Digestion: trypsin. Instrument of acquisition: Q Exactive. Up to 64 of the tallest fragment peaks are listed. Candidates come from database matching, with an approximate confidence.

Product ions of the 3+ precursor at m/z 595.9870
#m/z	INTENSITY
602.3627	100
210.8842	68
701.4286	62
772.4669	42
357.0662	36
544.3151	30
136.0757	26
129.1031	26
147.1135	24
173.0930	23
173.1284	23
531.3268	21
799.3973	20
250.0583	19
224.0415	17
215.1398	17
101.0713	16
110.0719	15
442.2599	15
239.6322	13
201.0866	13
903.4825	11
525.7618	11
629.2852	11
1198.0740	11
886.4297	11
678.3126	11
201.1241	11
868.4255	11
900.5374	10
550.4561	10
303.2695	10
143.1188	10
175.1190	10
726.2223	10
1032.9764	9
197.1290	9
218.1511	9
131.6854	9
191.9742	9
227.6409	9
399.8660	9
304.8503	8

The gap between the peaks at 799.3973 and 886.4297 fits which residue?
gap=87.0324; residue=serine (S); residue mass=87.0320

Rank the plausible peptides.
ELRDDLGSQAVALRDK
Posterior probability: 99%

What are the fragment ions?
101.0713 is imm(Q), 129.1031 is y1-H2O+, 147.1135 is y1+, 215.1398 is a2+, 442.2599 is y8-NH3++, 531.3268 is y4+, 602.3627 is y5+, 629.2852 is b5+, 701.4286 is y6+, 772.4669 is y7+, 799.3973 is b7+, 868.4255 is b8-H2O+, 886.4297 is b8+, 900.5374 is y8+

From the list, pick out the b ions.
b5, b7 and b8.

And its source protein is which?
Uncharacterized protein YtxH (ytxH, P40780), residues 36 to 51.